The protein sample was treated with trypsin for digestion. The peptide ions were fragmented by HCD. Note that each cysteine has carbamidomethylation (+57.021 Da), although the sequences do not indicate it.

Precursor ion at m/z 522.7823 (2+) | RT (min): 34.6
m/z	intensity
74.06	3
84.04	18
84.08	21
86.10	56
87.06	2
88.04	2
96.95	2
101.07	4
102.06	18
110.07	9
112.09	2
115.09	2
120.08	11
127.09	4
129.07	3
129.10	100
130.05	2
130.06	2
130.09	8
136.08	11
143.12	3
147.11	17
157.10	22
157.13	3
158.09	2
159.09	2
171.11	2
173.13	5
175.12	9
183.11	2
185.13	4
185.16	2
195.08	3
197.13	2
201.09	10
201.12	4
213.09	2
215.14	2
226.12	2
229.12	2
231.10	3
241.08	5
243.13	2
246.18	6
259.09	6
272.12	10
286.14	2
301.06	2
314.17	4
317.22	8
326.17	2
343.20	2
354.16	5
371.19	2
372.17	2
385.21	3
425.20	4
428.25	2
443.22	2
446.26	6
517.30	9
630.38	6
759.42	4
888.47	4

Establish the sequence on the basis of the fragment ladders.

The precursor's neutral mass is 1043.550 Da, given m/z 522.7823 and charge 2+.

y ladder, starting at 19.018 for water plus a proton, read from the C-terminus:
y1 147.11: +128.09 = K
y2 246.18: +99.07 = V
y3 317.22: +71.04 = A
y4 446.26: +129.04 = E
y5 517.30: +71.04 = A
y6 630.38: +113.08 = L/I
y7 759.42: +129.04 = E
y8 888.47: +129.05 = E
Spacing between the final y ion and MH+: 156.09 = a gap that fits R, or G + V (order open)

b series, read from the N-terminus, starting from a proton (1.007):
b? 157.10: +156.09 = a gap that fits R, or G + V (order open)
b? 286.14: +129.04 = E

So far the sequence reads <gap 156.09>EELAEAVK, with masses in place of the unread parts. Any L could be I.

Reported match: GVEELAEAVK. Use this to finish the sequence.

156.09: GV, 156.090 by calculation
Whole peptide: calculated 1043.550 Da, measured 1043.550.

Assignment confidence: almost certain
Peak identities: 84.04 (immonium E-H2O) | 84.08 (immonium K-NH3) | 86.10 (immonium L/I) | 102.06 (immonium E) | 129.10 (a2) | 130.09 (y1-NH3) | 143.12 (int AV-CO) | 147.11 (y1) | 157.10 (b2) | 157.13 (int LA-CO) | 171.11 (int AV) | 185.13 (int LA) | 201.09 (int AE) | 201.12 (int VE-CO) | 215.14 (int EL-CO) | 229.12 (int VE) | 231.10 (int EE-CO) | 241.08 (int EE-H2O) | 243.13 (int EL) | 246.18 (y2) | 259.09 (int EE) | 272.12 (int AEA) | 286.14 (b3) | 314.17 (int ELA) | 317.22 (y3) | 354.16 (int EEL-H2O) | 371.19 (int AEAV) | 372.17 (int EEL) | 385.21 (int LAEA) | 428.25 (y4-H2O) | 443.22 (int EELA) | 446.26 (y4) | 517.30 (y5) | 630.38 (y6) | 759.42 (y7) | 888.47 (y8)